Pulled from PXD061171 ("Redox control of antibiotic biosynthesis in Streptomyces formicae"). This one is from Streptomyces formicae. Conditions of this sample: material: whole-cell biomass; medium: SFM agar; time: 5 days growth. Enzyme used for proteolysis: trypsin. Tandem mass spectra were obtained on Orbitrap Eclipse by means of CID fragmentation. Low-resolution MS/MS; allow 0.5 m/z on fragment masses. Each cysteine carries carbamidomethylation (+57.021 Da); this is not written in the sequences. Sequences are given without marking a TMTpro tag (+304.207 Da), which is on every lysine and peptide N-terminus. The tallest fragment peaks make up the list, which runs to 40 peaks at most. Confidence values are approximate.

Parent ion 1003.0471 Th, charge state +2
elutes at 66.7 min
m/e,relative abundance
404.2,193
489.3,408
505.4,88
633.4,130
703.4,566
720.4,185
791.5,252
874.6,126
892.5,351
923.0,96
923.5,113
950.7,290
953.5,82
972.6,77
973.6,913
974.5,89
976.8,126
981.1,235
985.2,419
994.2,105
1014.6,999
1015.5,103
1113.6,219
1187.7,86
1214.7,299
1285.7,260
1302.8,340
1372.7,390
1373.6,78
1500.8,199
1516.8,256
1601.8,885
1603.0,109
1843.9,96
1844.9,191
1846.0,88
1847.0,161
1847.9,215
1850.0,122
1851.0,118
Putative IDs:
1) VTGASATVPVDVDVSGAR - confident
Modifications: only the fixed ones
Theoretical neutral mass: 2004.0812 Da
From protein: Maltodextrin glucosidase (KY5_1495c, A0A291Q4T6)
Residues: 974-991
Measured neutral mass: 2004.080 Da
Fragment assignments: b1 = 404.2, y5 = 489.3, b2 = 505.4, b4 = 633.4, y7 = 703.4, b5 = 720.4, b6 = 791.5, b7-H2O = 874.6, b7 = 892.5, b8-H2O = 973.6, b8-H2O isotope = 974.5, parent-H2O++ = 994.2, y10 = 1014.6, y10 isotope = 1015.5, y11 = 1113.6, b10 = 1187.7, y12 = 1214.7, y13 = 1285.7, b11 = 1302.8, y14 = 1372.7, y14 isotope = 1373.6, y16 = 1500.8, b13 = 1516.8, y17 = 1601.8, y17 isotope = 1603.0